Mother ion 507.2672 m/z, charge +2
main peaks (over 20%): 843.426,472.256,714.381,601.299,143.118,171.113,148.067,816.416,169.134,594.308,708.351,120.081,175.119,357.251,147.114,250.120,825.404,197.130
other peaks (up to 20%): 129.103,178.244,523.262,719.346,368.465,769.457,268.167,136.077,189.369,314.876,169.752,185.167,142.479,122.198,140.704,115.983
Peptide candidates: {"AVELEPAER": 0.99}
Calculated monoisotopic mass: 1012.5189 Da
Explained intensity: 46%
Source protein: DNA mismatch repair protein (msh-6, Q9N3T8)
Organism: Caenorhabditis elegans
Measured neutral mass: 1012.520 Da
Peak labels: 143.118 a2; 171.113 b2; 175.119 y1; 472.256 y4; 601.299 y5; 714.381 y6; 825.404 y7-H2O; 843.426 y7

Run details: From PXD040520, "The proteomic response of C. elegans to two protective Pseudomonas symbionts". Sample: Caenorhabditis elegans. Sample conditions: material: whole body; genotype: wild type; treatment: Pseudomonas lurida MYb11; time: 12 h post L4 (young adult); medium: peptone-free medium plates. Proteins were cut into peptides with trypsin. Fragmentation was carried out by HCD, with Orbitrap Fusion Lumos as the instrument.